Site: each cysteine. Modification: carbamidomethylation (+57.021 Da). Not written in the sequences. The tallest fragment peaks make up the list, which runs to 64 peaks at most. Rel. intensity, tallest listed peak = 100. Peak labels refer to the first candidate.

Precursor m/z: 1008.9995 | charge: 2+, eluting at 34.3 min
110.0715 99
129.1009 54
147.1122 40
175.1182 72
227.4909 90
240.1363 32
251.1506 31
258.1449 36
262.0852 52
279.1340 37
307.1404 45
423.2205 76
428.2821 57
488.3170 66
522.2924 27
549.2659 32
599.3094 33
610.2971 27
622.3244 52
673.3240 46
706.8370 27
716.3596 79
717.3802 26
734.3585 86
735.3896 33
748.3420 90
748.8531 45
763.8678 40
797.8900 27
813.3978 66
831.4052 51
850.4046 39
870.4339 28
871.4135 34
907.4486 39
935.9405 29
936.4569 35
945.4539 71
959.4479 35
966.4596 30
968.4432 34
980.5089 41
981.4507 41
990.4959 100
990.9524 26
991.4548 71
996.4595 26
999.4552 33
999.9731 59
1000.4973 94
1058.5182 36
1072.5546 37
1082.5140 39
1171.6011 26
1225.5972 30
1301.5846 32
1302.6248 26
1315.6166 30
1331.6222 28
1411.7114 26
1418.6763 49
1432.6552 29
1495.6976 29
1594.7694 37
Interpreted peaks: {"110.0715": "H immonium", "129.1009": "y1-18", "147.1122": "y1", "240.1363": "b2-18", "258.1449": "b2", "423.2205": "y3", "522.2924": "y4", "599.3094": "b7", "716.3596": "y6", "748.3420": "b15^2", "797.8900": "b16^2", "813.3978": "y7-18", "831.4052": "y7", "871.4135": "b17^2", "935.9405": "b18^2", "945.4539": "b10", "959.4479": "y8", "999.9731": "precursor-18^2", "1000.4973": "precursor-17^2", "1058.5182": "b11", "1072.5546": "y9", "1171.6011": "y10", "1331.6222": "y11", "1418.6763": "y12", "1495.6976": "b15", "1594.7694": "b16"}
Call: KEGGGGISCVLQDGHVFEK
Conf.: 0.99
Not ruled out: none
PTMs: only the fixed ones
Elemental formula: C86H137N25O29S
Theoretical neutral mass: 2015.9735 Da
Mass error: +5.4 ppm
Share of listed intensity explained: 44%
Backbone bonds with an ion: 12 of 18
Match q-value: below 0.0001
Source protein: Oxygen-dependent coproporphyrinogen-III oxidase, mitochondrial (CPOX, E1BKY9)
Position in protein: 179-197
Organism: Bos taurus
Observed mass: 2015.984 Da
Stretches of unproven order: K1-E2, G3-I7, G14-H15

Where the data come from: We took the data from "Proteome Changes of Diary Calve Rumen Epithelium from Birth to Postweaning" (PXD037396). The sample was sourced from Bos taurus. Conditions of this sample: strain: Holstein; material: rumen epithelium. Cleavage enzyme: trypsin. Peptides were fragmented with HCD and the spectra were recorded on Q Exactive HF.